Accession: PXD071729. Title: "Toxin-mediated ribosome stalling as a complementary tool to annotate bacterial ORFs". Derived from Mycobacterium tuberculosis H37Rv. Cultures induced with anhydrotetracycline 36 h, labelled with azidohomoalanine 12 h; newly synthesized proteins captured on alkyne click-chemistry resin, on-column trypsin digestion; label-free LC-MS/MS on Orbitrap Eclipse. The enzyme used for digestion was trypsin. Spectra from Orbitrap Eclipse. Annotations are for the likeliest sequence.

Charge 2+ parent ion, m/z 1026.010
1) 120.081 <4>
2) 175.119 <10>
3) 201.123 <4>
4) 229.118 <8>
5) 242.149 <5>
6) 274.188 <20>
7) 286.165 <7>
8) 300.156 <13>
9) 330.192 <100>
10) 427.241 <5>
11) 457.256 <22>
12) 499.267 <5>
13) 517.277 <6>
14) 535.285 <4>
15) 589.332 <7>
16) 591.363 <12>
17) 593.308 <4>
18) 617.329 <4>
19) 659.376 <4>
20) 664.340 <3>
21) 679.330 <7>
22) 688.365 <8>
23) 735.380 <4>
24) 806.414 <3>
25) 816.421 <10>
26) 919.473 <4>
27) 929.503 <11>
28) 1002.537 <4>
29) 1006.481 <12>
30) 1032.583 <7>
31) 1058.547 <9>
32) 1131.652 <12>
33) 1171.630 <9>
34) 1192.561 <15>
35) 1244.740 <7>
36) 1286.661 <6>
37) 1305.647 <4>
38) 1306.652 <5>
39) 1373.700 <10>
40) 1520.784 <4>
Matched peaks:
175.12: y1 +R
274.19: y2 +V
589.33: y5 +SID
1006.48: y9
1192.56: y10 +W
1305.65: y11 +L
229.12: b2 +VE
300.16: b3 +A
201.12: a2
120.08: F immonium
1306.65: y11+i
Sequence: VEALFDALWSNTDSIDVR
P(correct): 0.90
Other contenders: n/a
PTMs: none | Molecular formula: C91H139N23O31 | Bond coverage: 8 of 17 | Organism: Mycobacterium tuberculosis | Residues whose order the peaks leave open: V1-E2, L4-A7, S10-D13, S14-D16
Probable second peptide in the scan: VLIHQPSLSGVIQGQFSDLEIQAAEIER, 3+, precursor 1026.55. Ions: b5 591.36, y5 617.33, y6 688.37, y7 816.42, y8 929.50, b10 1032.58, y9 1058.55, b11 1131.65, y10 1171.63, b12 1244.74, y11 1286.66, y12 1373.70